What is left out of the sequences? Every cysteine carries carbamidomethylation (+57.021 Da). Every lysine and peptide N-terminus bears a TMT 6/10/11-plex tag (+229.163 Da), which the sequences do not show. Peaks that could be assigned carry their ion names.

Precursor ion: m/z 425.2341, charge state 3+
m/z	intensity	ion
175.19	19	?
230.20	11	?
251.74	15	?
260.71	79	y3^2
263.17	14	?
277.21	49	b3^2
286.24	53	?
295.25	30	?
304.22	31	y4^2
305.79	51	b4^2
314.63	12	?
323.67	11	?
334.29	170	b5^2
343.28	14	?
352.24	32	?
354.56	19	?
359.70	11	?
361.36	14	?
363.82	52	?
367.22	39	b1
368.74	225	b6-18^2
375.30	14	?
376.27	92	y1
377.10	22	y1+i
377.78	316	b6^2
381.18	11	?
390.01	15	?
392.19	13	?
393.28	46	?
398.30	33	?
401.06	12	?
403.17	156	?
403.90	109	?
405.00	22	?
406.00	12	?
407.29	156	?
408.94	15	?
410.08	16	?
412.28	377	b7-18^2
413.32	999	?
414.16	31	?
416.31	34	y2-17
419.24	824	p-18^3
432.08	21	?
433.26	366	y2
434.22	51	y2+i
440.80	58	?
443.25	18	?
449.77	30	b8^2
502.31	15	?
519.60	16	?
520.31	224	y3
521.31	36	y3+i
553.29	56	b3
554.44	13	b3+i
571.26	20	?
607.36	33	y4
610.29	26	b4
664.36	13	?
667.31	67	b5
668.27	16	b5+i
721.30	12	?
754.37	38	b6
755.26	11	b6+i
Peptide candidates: {"HGEGGSSGK": 0.99}
Modified residues: only the fixed ones
Formula: C47[13C]8H90N14[15N]2O18
Explained intensity: 60%
Backbone bonds with an ion: 7 of 8
Measured neutral mass: 1272.680 Da
Residues whose order the peaks leave open: G2-E3

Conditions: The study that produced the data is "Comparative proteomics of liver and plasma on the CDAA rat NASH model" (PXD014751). The sample was prepared from Rattus norvegicus. Sample details: strain: Han Wistar (RjHan:WI); time: 12 weeks on diet; diet: CDAA and CSAA animals mixed in one TMT plex. The digest was prepared with trypsin. Acquisition details: instrument Orbitrap Fusion Lumos, fragmentation CID. Fragment tolerance: 0.5 m/z.